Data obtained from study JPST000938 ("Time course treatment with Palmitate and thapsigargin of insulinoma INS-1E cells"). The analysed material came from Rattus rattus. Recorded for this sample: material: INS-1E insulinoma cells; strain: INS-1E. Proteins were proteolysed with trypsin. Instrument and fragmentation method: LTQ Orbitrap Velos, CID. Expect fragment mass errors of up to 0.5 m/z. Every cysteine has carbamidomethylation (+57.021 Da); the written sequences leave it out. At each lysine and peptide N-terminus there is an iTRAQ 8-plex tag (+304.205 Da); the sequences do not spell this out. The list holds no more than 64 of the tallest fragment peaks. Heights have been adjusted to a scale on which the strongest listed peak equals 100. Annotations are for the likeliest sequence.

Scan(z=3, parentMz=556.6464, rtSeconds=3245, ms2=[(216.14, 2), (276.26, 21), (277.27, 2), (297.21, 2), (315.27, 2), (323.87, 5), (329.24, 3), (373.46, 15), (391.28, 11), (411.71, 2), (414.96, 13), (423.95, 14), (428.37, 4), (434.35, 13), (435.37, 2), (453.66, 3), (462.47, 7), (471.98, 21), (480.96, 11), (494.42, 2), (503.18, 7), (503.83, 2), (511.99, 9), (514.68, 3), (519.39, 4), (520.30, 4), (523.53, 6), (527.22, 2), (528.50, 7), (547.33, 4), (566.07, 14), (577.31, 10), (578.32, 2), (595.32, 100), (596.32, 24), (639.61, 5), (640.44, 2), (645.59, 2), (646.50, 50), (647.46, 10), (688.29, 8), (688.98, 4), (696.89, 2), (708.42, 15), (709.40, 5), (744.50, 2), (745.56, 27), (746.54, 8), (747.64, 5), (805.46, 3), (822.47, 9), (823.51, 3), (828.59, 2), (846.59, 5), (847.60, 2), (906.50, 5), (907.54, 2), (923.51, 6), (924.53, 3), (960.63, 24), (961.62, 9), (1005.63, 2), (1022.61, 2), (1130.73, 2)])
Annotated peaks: [(276.26, "y2 +TR"), (391.28, "y3 +D"), (595.32, "y5 +GF"), (708.42, "y6 +L"), (822.47, "y7 +N"), (923.51, "y8 +T"), (462.47, "y8²⁺"), (1022.61, "y9 +V"), (511.99, "y9²⁺"), (434.35, "b1 +E"), (547.33, "b2 +L"), (646.50, "b3 +V"), (745.56, "b4 +V"), (373.46, "b4²⁺"), (846.59, "b5 +T"), (423.95, "b5²⁺"), (960.63, "b6 +N"), (480.96, "b6²⁺"), (1130.73, "b8 +LG"), (566.07, "b8²⁺"), (639.61, "b9²⁺ +F"), (696.89, "b10²⁺ +D"), (577.31, "y5-H2O"), (805.46, "y7-NH3"), (906.50, "y8-NH3"), (828.59, "b5-H2O"), (471.98, "b6-H2O²⁺"), (528.50, "b7-H2O²⁺"), (519.39, "a2"), (435.37, "b1 13C"), (596.32, "y5 13C"), (647.46, "b3 13C"), (709.40, "y6 13C"), (746.54, "b4 13C"), (823.51, "y7 13C"), (847.60, "b5 13C"), (907.54, "y8-NH3 13C"), (924.53, "y8 13C"), (961.62, "b6 13C")]
Call: ELVVTNLGFDTR 99%
Modified residues: only the fixed ones
Chemical formula: C67[13C]7H122N19[15N]O23
Precursor mass error: -1.4 ppm
Explained intensity: 85%
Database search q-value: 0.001
From protein: ATP-dependent 6-phosphofructokinase, platelet type (Pfkp, P47860)
Position in protein: 290-301
Precursor neutral mass: 1666.917 Da
Residues the ladder does not order: T11-R12